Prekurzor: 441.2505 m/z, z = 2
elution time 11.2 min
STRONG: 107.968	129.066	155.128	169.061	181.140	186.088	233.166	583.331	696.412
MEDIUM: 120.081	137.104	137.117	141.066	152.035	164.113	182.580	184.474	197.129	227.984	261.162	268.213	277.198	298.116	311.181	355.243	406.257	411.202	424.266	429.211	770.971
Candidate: GQINNSIK(+8) - 99%
Modified residues: a heavy SILAC label on K8
Formula: C30[13C]6H64N10[15N]2O13
Theoretical neutral mass: 880.4858 Da
Mass error: +0.8 ppm
Explained intensity: 46%
Protein match: Serpin B5 (SERPINB5, P36952)
Position in protein: 130-137
Organism: Homo sapiens
Precursor neutral mass: 880.486 Da
Labelled peaks: 137.117 y1-H2O | 155.128 y1 | 169.061 b2-NH3 | 186.088 b2 | 268.213 y2 | 355.243 y3 | 429.211 int. INNS | 583.331 y5 | 696.412 y6

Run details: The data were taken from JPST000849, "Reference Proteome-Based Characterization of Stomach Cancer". The origin of the sample is Homo sapiens. Quantitative proteomic characterization of stomach (gastric) cancer cell lines using a SILAC-labelled reference proteome as an internal standard. Several gastric cancer cell lines (SNU-1, SNU-5, SNU-16, MKN-45, MKN-74) were analysed with replicates and peptide fractionation. The sample: strain: MKN-74; material: cells; health: stomach cancer; fraction: fraction 7. Enzymatic digestion was performed using trypsin. Instrument and fragmentation method: Q Exactive, HCD.